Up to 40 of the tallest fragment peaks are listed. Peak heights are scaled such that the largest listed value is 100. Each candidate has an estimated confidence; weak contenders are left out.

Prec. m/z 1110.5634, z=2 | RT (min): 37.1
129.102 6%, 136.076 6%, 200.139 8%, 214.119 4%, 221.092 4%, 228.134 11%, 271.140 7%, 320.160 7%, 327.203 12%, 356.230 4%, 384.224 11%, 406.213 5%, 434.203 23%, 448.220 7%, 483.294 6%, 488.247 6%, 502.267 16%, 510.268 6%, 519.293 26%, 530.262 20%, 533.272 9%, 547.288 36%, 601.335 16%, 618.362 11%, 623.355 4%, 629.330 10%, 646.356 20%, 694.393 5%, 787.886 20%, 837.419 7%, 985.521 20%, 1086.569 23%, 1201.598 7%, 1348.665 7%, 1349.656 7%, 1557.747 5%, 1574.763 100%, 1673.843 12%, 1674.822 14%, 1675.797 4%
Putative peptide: YGVNIVPEFDTPGHALSFTR (confidence 99%)
PTMs: none; Monoisotopic mass: 2219.1011 Da; Share of listed intensity explained: 83%; Source protein: Beta-hexosaminidase Amuc_2136 (Amuc_2136, B2UPR7); Observed mass: 2219.112 Da; Residues whose order the peaks leave open: Y1-G2, P7-E8, P12-H14, S17-R20
Fragment matches:
- y4+, 510.268
- y5+, 623.355
- y6+, 694.393
- y9+, 985.521
- y10+, 1086.569
- y11+, 1201.598
- y12+, 1348.665
- y14+, 1574.763
- y14++, 787.886
- y15+, 1673.843
- y15++, 837.419
- b2+, 221.092
- b3+, 320.160
- b4+, 434.203
- b5+, 547.288
- b6+, 646.356
- y3-NH3+, 406.213
- y14-NH3+, 1557.747
- b5-NH3+, 530.262
- b6-NH3+, 629.330
- a5+, 519.293
- a6+, 618.362
- internal NI-CO, 200.139
- internal VN, 214.119
- internal NI, 228.134
- internal GVN, 271.140
- internal VNI, 327.203
- internal GVNI, 384.224
- imm(Y), 136.076
- y12+ M+1, 1349.656

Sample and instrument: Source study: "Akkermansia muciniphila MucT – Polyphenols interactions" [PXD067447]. Sample source (organism): Akkermansia muciniphila ATCC BAA-835. Recorded for this sample: strain: MucT (ATCC BAA-835); material: cells; medium: basal medium; treatment: vehicle control; time: 21 h. The enzyme used for digestion was trypsin. MS2 spectra: HCD, acquired on Orbitrap Exploris 480.